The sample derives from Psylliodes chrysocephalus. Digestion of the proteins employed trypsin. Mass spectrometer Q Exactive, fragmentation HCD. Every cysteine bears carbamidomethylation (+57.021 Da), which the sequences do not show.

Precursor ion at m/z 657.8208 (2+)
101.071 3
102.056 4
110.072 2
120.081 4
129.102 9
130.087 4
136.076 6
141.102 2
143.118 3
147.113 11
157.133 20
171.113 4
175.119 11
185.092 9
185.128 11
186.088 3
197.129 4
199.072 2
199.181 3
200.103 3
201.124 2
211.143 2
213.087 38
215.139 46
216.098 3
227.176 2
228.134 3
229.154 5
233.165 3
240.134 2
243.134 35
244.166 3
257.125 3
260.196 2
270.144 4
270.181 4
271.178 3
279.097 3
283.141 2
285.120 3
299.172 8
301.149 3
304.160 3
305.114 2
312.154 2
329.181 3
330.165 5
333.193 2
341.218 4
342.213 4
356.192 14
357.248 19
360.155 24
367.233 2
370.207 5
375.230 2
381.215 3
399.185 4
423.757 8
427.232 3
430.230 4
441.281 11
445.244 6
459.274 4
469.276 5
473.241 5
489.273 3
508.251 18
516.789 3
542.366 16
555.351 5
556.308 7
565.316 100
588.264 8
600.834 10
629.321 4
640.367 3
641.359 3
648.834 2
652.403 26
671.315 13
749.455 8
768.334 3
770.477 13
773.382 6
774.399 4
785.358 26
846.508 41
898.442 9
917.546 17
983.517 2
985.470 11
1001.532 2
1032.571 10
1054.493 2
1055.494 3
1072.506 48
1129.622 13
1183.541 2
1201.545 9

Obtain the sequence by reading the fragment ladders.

The uncharged mass of the precursor at m/z 657.8208 (2+) is 1313.627 Da.

y ions in order from the C-terminus, measured from water plus a proton (19.018):
y1 175.119: +156.101 = R
y2 304.160: +129.041 = E
y4 508.251: +204.091 = a gap that may be F + G (this step gives no order)
y5 671.315: +163.064 = Y
y6 785.358: +114.043 = N
y7 898.442: +113.084 = L/I
y8 985.470: +87.028 = S
y9 1072.506: +87.036 = S
y10 1201.545: +129.039 = E
What remains between the final y ion and the whole peptide (MH+)? 113.09 = L/I

b series, N-terminal residue first, counted from a proton (1.007):
b2 243.134: +242.127 = a gap that may be E + L/I, or K + N (this step gives no order)
b3 330.165: +87.031 = S

Together the steps give LESSLNY<gap 204.091>ER, with each open stretch written as its mass. Each L may be isoleucine.

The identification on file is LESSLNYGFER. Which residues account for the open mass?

GF weighs 204.090, for the gap of 204.091.
Peptide mass: 1313.625 Da (calculated).

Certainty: 0.99
Identified fragments:
y1 175.119
y2 304.160
y4 508.251
y5 671.315
y6 785.358
y7 898.442
y8 985.470
y9 1072.506
y10 1201.545
b2 243.134
b3 330.165
y6-NH3 768.334
y9-H2O 1054.493
y10-H2O 1183.541
b3-H2O 312.154
b4-H2O 399.185
a2 215.139
imm(E) 102.056
imm(F) 120.081
imm(Y) 136.076